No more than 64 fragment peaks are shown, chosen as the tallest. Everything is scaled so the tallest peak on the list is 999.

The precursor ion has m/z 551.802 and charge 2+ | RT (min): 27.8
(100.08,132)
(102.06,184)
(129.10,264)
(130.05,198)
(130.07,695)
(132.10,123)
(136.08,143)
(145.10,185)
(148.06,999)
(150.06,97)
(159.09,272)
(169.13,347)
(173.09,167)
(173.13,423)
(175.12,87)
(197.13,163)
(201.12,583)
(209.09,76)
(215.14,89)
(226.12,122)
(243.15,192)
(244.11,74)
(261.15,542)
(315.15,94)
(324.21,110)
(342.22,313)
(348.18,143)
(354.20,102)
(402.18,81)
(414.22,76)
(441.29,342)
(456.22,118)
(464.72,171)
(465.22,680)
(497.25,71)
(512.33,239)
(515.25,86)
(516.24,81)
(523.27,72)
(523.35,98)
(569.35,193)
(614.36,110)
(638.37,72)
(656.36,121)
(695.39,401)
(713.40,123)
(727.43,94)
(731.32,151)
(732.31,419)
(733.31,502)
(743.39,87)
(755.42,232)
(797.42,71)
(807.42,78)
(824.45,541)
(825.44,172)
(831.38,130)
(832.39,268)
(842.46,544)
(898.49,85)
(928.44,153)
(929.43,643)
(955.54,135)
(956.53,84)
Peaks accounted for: {"102.06": "imm. E", "130.05": "y1-18", "148.06": "y1", "159.09": "imm. W", "226.12": "b2-17", "243.15": "b2", "261.15": "y2", "315.15": "internal AGW", "324.21": "b3-18", "342.22": "b3", "348.18": "y3", "402.18": "internal AGWS", "414.22": "internal VAGW", "441.29": "b4", "512.33": "b5", "569.35": "b6", "743.39": "y7-18", "755.42": "b7", "824.45": "b8-18", "825.44": "b8-17", "842.46": "b8", "955.54": "b9"}
Proposed sequence: NKVVAGWSLE, probability 99%
Modifications: none
Elemental formula: C50H79N13O15
Matched intensity: 40%
Neutral mass: 1101.589 Da
Cleavage: one end was not made by the enzyme

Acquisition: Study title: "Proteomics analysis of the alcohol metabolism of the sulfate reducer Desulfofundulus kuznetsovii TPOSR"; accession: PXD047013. The biological source of the sample is Desulfofundulus sp. TPOSR. Experimental condition: strain: TPOSR (DSM 110707); genome: GCF_011393055.1; material: cells; treatment: methanol (20 mM) as electron donor; time: mid-exponential phase. Peptides were produced with trypsin as the protease. How were the spectra acquired? On Orbitrap Exploris 480, using HCD.